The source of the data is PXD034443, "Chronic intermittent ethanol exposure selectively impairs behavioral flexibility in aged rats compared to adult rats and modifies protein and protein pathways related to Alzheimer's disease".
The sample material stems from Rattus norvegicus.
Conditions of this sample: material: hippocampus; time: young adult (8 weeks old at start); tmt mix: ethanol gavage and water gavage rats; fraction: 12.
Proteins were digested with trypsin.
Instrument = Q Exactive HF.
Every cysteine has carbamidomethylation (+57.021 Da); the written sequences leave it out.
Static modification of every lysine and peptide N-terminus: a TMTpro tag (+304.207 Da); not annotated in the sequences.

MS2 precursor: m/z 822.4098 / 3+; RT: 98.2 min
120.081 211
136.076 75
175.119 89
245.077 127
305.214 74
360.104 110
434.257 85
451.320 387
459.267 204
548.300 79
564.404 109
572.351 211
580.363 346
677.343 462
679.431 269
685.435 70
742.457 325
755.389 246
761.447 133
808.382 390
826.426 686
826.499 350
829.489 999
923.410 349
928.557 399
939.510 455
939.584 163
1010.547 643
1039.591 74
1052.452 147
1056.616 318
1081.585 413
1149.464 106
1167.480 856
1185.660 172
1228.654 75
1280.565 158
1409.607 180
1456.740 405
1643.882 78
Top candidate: ENEMDEN[Deamidated]LEQVSGIIGNLR
Match confidence: 99%
Competing matches: none
Mods: deamidation on N7 | Theoretical neutral mass: 2464.2076 Da | Error: -0.0 ppm | Cleavages seen: 16 of 18 | Order taken from the database: G16-L18
Peak labels: 175.119: y1; 245.077: DE internal; 305.214: whole tag; 360.104: DEN[Deamidated] internal; 434.257: b1; 459.267: y4; 548.300: b2; 572.351: y5; 677.343: b3; 685.435: y6; 742.457: y7; 808.382: b4; 829.489: y8; 923.410: b5; 928.557: y9; 1039.591: y10-NH3; 1052.452: b6; 1056.616: y10; 1149.464: b7-H2O; 1167.480: b7; 1185.660: y11; 1280.565: b8; 1409.607: b9